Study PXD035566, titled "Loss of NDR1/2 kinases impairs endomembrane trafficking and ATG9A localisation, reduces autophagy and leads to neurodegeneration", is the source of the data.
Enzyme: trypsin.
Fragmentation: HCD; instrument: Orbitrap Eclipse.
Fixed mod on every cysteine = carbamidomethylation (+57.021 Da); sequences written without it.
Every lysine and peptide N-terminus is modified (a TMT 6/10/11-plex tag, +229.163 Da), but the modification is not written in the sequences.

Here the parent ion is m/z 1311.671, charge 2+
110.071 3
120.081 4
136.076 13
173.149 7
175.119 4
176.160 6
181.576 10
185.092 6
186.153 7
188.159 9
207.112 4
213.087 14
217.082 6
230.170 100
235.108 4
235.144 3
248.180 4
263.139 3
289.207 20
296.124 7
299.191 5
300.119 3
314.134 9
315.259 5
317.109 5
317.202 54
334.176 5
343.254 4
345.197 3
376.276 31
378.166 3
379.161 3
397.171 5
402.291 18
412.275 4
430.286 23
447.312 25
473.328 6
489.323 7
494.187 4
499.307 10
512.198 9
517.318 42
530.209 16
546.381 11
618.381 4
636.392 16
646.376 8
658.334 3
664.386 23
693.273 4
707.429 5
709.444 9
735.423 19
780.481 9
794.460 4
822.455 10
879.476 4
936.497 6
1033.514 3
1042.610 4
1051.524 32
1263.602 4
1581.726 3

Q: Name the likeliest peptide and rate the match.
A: SISFASGGDPDTTDYVAYVAK
Confidence in the match: 99%

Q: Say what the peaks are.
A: y(1) at 376.276, y(2) at 447.312, y(3) at 546.381, y(4) at 709.444, y(5) at 780.481, y(7) at 1042.610, b(1) at 317.202, b(2) at 430.286, b(3) at 517.318, b(4) at 664.386, b(5) at 735.423, b(6) at 822.455, b(7) at 879.476, b(8) at 936.497, b(9) at 1051.524, b(11) at 1263.602, b(2)-H2O at 412.275, b(3)-H2O at 499.307, b(4)-H2O at 646.376, b(9)-H2O at 1033.514, a(1) at 289.207, a(2) at 402.291, a(3) at 489.323, a(4) at 636.392, a(5) at 707.429, a(6) at 794.460, int. DP-CO at 185.092, int. SF-CO at 207.112, int. DP at 213.087, int. DT at 217.082, int. SF at 235.108, int. YV-CO at 235.144, int. YV at 263.139, int. PDT-H2O at 296.124, int. PDT at 314.134, int. SGGD at 317.109, int. YVA at 334.176, int. DYV at 378.166, int. PDTTD at 530.209, int. PDTTDY at 693.273, imm F at 120.081, imm Y at 136.076, intact tag at 230.170

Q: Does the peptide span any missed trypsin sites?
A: There are none.

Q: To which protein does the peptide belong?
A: SHC-transforming protein 3 (Shc3, Q61120), residues 132 to 152 (not unique: other genes encoding it, 1).

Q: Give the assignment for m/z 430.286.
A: At m/z 430.286: b(2), corresponding to the first 2 residues (SI), charge 1+.

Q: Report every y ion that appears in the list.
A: y1, y2, y3, y4, y5 and y7.